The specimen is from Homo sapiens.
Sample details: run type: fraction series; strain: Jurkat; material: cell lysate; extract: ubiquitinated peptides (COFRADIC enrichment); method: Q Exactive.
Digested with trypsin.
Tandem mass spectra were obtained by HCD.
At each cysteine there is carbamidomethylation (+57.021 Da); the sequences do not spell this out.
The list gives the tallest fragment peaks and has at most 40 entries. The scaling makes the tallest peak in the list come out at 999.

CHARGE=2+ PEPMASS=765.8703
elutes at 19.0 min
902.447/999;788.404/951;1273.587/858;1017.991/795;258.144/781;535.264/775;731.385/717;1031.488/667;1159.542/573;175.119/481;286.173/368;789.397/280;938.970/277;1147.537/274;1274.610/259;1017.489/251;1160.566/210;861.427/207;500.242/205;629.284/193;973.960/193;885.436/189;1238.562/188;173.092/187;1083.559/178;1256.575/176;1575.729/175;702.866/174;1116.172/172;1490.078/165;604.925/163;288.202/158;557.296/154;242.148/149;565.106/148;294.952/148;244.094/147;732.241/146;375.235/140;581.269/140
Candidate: [Acetyl]-SKNQENGPVCSLR 99%
Modifications: acetylation on the N-terminus | Elemental formula: C61H103N21O23S | Precursor mass error: +0.3 ppm | Protein match: Ubiquitin carboxyl-terminal hydrolase 3 (USP3, Q9Y6I4) | Measured neutral mass: 1529.726 Da | Order taken from the database: S1-K2, P8-V9
Labelled peaks: y1 at 175.12, b2 at 258.14, y2 at 288.20, y3 at 375.24, b4 at 500.24, y4 at 535.26, b5 at 629.28, y6 at 731.39, y7 at 788.40, y8 at 902.45, y9 at 1031.49, y10 at 1159.54, y11-NH3 at 1256.58, y11 at 1273.59